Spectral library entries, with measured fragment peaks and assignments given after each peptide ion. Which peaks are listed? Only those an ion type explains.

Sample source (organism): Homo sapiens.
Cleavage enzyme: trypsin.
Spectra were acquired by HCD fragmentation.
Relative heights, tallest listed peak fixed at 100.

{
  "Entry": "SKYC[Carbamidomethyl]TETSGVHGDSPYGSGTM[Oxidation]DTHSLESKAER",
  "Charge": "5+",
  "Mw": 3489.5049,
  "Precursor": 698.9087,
  "productMz": [136.075, 175.119, 181.097, 198.124, 216.134, 239.114, 295.665, 304.161, 324.101, 361.187, 375.198, 379.196, 397.146, 503.294, 507.570, 526.577, 528.774, 536.233, 579.297, 590.324, 625.778, 636.810, 640.274, 654.287, 661.303, 678.327, 695.308, 701.321, 710.331, 711.797, 712.300, 719.365, 741.323, 746.310, 755.315, 757.366, 757.861, 760.850, 769.317, 780.366, 789.364, 803.846, 823.882, 829.389, 832.449, 832.878, 852.389, 861.389, 870.370, 871.381, 885.377, 913.889, 919.484, 942.925, 1056.539, 1113.493, 1272.629],
  "intensity": [22, 9, 7, 6, 28, 4, 15, 4, 7, 5, 18, 9, 5, 6, 8, 9, 10, 4, 17, 14, 7, 12, 5, 5, 6, 11, 4, 4, 15, 9, 9, 10, 8, 33, 100, 7, 8, 9, 5, 7, 21, 7, 6, 21, 10, 14, 15, 35, 5, 5, 5, 8, 17, 4, 9, 6, 6],
  "assignment": ["immonium Y", "y1", "b3-H2O 2+", "b2-H2O", "b2", "internal TH", "y5 2+", "y2", "internal YC[Carbamidomethyl]", "b3-H2O", "y3", "b3", "internal HGDS", "y4", "y13 3+", "y14 3+", "y9 2+", "b15 3+", "y10 2+", "y5", "b11 2+", "y11 2+", "b5", "b12 2+", "y18 3+", "y12-CH4SO 2+", "parent-H2O 5+", "y12-H2O 2+", "y12 2+", "b13 2+", "b13 2+ M+1", "y6", "a6", "b14-H2O 2+", "b14 2+", "y14-CH4SO 2+", "y14-CH4SO 2+ M+1", "y13 2+", "b6", "y14-H2O 2+", "y14 2+", "b15 2+", "y15-H2O 2+", "y16-CH4SO 2+", "y7", "y15 2+", "y16-H2O 2+", "y16 2+", "b7", "b7 M+1", "b16 2+", "b17 2+", "y8", "y17 2+", "y9", "b10", "y11"]
}
Probability correct: 99%

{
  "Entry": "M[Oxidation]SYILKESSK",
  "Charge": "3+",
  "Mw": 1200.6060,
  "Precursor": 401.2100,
  "productMz": [129.102, 130.087, 136.076, 147.113, 321.177, 450.218, 518.782, 578.315, 691.395],
  "intensity": [100, 27, 88, 24, 13, 21, 18, 49, 23],
  "assignment": ["y1-H2O", "y1-NH3", "immonium Y", "y1", "y3", "y4", "y9-H2O 2+", "y5", "y6"]
}
Probability correct: 99%

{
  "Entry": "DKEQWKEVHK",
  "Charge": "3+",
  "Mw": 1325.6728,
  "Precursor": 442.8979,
  "productMz": [102.054, 110.071, 129.102, 130.085, 147.112, 159.091, 226.117, 227.102, 244.129, 266.162, 284.171, 355.161, 366.177, 373.172, 383.242, 404.556, 436.893, 437.226, 468.761, 472.728, 494.271, 501.232, 512.281, 533.273, 542.281, 590.798, 606.337, 640.388, 826.471],
  "intensity": [4, 21, 100, 15, 25, 19, 13, 3, 10, 7, 18, 6, 4, 10, 6, 14, 30, 36, 3, 5, 13, 10, 21, 23, 37, 7, 9, 11, 7],
  "assignment": ["immonium E", "immonium H", "y1-H2O", "y1-NH3", "y1", "immonium W", "b2-H2O", "b2-NH3", "b2", "y2-H2O", "y2", "b3-H2O", "internal EVH", "b3", "y3", "y9 3+", "parent-H2O 3+", "parent-NH3 3+", "y7-H2O 2+", "b7 2+", "y4-H2O", "b4", "y4", "y8-H2O 2+", "y8 2+", "b9 2+", "y9 2+", "y5", "y6"]
}
Probability correct: 99%